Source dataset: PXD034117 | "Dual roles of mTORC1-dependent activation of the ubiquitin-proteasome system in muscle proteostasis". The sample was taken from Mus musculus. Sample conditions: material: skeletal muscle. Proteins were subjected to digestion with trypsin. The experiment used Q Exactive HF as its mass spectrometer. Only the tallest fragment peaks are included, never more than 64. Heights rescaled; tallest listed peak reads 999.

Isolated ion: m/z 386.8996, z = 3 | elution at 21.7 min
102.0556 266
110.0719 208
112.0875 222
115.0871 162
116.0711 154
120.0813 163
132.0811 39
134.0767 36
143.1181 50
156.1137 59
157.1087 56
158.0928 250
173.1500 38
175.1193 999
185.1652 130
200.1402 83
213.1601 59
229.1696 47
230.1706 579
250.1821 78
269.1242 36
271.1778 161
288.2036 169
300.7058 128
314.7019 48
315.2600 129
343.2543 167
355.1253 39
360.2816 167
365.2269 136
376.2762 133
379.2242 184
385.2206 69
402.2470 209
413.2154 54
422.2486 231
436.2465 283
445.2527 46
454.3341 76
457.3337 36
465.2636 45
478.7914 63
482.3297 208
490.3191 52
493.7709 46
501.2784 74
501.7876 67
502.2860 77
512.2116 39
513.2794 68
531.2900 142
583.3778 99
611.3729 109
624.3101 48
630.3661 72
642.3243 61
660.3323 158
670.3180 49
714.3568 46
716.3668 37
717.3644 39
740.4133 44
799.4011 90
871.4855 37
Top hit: [+229.1629]-LREENIR
Conf.: 98%
Other contenders: none
Modifications: a TMT 6/10/11-plex tag on the N-terminus
Chemical formula: C46[13C]4H88N15[15N]O15
Monoisotopic mass: 1157.6720 Da
Explained intensity: 60%
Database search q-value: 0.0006
Order taken from the database: none
What each peak is:
102.0556 266 immonium E
110.0719 208 ?
112.0875 222 immonium R-17
115.0871 162 ?
116.0711 154 ?
120.0813 163 ?
132.0811 39 ?
134.0767 36 ?
143.1181 50 ?
156.1137 59 ?
157.1087 56 y1-18
158.0928 250 y1-17
173.1500 38 ?
175.1193 999 y1
185.1652 130 ?
200.1402 83 ?
213.1601 59 ?
229.1696 47 ?
230.1706 579 tag ion
250.1821 78 b2^2+
269.1242 36 ?
271.1778 161 y2-17
288.2036 169 y2
300.7058 128 ?
314.7019 48 b3^2+
315.2600 129 a1
343.2543 167 b1
355.1253 39 ?
360.2816 167 ?
365.2269 136 ?
376.2762 133 ?
379.2242 184 b4^2+
385.2206 69 y3-17
402.2470 209 y3
413.2154 54 ?
422.2486 231 ?
436.2465 283 b5^2+
445.2527 46 ?
454.3341 76 ?
457.3337 36 ?
465.2636 45 ?
478.7914 63 ?
482.3297 208 b2-17
490.3191 52 ?
493.7709 46 ?
501.2784 74 ?
501.7876 67 ?
502.2860 77 ?
512.2116 39 ?
513.2794 68 y4-18
531.2900 142 y4
583.3778 99 ?
611.3729 109 b3-17
624.3101 48 ?
630.3661 72 ?
642.3243 61 y5-18
660.3323 158 y5
670.3180 49 ?
714.3568 46 ?
716.3668 37 ?
717.3644 39 ?
740.4133 44 b4-17
799.4011 90 y6-17
871.4855 37 b5